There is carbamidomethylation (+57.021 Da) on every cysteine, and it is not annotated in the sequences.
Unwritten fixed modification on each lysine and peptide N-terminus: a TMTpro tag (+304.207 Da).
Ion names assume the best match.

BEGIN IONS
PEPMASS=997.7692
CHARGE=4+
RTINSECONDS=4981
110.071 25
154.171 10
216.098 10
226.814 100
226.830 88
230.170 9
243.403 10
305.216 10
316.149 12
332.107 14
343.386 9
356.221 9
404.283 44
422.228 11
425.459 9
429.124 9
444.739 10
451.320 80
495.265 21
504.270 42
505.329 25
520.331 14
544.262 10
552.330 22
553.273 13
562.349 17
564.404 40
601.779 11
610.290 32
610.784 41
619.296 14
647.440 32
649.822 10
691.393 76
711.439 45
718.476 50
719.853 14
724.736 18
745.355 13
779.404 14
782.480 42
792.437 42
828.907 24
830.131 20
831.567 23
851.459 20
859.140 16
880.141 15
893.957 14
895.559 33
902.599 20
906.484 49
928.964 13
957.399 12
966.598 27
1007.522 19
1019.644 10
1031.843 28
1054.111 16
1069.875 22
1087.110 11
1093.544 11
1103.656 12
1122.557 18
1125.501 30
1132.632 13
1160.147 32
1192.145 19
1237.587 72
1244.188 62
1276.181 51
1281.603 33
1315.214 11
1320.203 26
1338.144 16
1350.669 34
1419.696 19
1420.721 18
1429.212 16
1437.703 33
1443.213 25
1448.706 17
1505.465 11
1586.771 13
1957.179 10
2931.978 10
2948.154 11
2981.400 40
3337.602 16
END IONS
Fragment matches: 451.32 (y1 +K); 564.40 (y2 +L); 711.44 (y3 +M(ox)); 356.22 (y3^2); 782.48 (y4 +A); 895.56 (y5 +L); 966.60 (y6 +A); 1103.66 (y7 +H); 552.33 (y7^2); 1192.15 (y18^2); 1276.18 (y20^2 +PA); 880.14 (y21^3 +S); 404.28 (b1 +V); 505.33 (b2 +T); 562.35 (b3 +G); 691.39 (b4 +E); 792.44 (b5 +T); 906.48 (b6 +N); 1007.52 (b7 +T); 1122.56 (b8 +D); 1237.59 (b9 +D); 1350.67 (b10 +L); 1437.70 (b11 +S); 1281.60 (b21^2); 1338.14 (b22^2 +I); 1443.21 (b24^2 +PL); 1031.84 (b26^3 +HA); 647.44 (y3-CH4SO); 718.48 (y4-CH4SO); 831.57 (y5-CH4SO); 902.60 (y6-CH4SO); 520.33 (y7-CH4SO^2); 1160.15 (y18-CH4SO^2); 1244.19 (y20-CH4SO^2); 1419.70 (b11-H2O); 216.10 (internal TN); 316.15 (internal DLS); 332.11 (internal TDD); 110.07 (H immonium); 305.22 (intact tag)
Potential peptides:
#1 VTGETNTDDLSPAPDAW(diox)SRPDIPLHALAM(ox)LK (0.80)
Neutral mass: 3987.048 Da

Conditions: Enzymatic digestion was performed using trypsin. Spectrometer: Orbitrap Fusion Lumos.